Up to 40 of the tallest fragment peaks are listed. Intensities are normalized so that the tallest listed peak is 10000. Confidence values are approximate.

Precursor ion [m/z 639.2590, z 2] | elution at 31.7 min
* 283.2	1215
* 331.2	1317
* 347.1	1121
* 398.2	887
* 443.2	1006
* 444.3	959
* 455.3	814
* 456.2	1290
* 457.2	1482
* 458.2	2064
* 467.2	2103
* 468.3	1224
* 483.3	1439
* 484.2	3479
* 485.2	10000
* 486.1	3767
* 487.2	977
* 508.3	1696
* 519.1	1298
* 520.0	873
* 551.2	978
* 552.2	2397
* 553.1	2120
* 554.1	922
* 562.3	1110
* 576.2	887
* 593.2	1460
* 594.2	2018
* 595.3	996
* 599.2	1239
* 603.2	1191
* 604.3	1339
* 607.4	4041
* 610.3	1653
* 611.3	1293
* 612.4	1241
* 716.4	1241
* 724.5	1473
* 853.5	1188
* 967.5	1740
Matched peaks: 508.3 [y4]; 724.5 [y6 +TD]; 853.5 [y7 +E]; 967.5 [y8 +N]; 484.2 [y8^2]; 283.2 [a2]
Proposed peptide: M(ox)YNETDFEGR
Confidence: good
Molecular formula: C53H76N14O21S; Calculated monoisotopic mass: 1276.5030 Da; Precursor error: +0.3 ppm; Share of listed intensity explained: 16%; Backbone bonds with an ion: 4 of 9; From protein: RNA-binding protein (TCDM_03380, V5BNY3); Protein positions: 85-94

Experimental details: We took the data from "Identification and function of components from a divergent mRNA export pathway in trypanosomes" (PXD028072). Organism(s): Trypanosoma cruzi Dm28c. Sample details: strain: Dm28c; treatment: pull-down bait TceIF4AIII. The proteins underwent trypsin digestion. The peptides were measured on LTQ Orbitrap XL ETD. The fragment scans are low resolution (about ±0.5 m/z).